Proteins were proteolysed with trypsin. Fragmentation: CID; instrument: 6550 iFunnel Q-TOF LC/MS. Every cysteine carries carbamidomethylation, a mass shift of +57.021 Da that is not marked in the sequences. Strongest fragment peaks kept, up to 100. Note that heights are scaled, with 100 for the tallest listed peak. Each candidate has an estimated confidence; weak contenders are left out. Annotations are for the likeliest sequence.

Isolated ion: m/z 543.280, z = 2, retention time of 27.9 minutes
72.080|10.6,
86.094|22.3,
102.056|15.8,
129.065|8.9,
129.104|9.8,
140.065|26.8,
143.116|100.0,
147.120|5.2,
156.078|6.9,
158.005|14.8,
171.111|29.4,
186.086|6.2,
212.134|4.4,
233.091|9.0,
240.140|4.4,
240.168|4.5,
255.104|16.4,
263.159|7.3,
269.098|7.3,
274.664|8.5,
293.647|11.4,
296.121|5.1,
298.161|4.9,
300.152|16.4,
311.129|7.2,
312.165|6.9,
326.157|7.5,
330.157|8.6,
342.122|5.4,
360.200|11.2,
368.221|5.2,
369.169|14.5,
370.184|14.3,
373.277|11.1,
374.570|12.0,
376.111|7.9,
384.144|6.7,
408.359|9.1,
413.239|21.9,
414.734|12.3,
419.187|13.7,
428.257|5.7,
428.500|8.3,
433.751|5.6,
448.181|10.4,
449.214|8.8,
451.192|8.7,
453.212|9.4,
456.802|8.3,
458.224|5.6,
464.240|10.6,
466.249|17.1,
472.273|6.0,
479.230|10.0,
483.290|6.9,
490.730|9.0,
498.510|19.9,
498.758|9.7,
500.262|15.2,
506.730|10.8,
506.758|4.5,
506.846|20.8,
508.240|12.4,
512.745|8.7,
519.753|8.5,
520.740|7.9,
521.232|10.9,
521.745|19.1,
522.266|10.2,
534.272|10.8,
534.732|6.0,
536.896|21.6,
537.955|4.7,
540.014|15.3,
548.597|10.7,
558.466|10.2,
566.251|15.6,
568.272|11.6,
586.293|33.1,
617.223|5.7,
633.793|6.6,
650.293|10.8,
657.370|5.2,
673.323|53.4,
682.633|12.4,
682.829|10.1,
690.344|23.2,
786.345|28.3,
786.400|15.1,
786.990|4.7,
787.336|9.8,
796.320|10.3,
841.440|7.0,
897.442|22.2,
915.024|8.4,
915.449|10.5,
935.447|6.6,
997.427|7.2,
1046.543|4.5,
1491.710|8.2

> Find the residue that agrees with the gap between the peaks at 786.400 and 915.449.
The gap comes to 129.049. The residue that fits is glutamate (E), residue mass 129.043.

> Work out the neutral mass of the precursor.
The expression (m/z − 1.00728) × 2 evaluates to 1084.545 Da.

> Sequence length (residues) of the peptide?
Its length is 10 residues.

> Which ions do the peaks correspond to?
y3 (360.200) | y5 (586.293) | y5 2+ (293.647) | y6 (673.323) | y7 (786.400) | y8 (915.449) | y8 2+ (458.224) | b2 (171.111) | b3 (300.152) | b4 (413.239) | b5 (500.262) | y5-H2O (568.272) | y8-H2O (897.442) | y8-H2O 2+ (449.214) | y9-H2O 2+ (498.758) | a2 (143.116) | a5 (472.273) | parent-H2O 2+ (534.272) | V immonium (72.080) | L/I immonium (86.094) | E immonium (102.056)

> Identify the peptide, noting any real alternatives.
1. AVELSPENAR (90%)

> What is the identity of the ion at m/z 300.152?
Peak at m/z 300.152, assigned b3: the first 3 residues (AVE), charge 1+.

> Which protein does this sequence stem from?
Uncharacterized protein (L484_001326, W9QBY3, Morus notabilis), residues 163 to 172 (not unique: other genes encoding it, 1).

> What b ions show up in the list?
b2, b3, b4 and b5.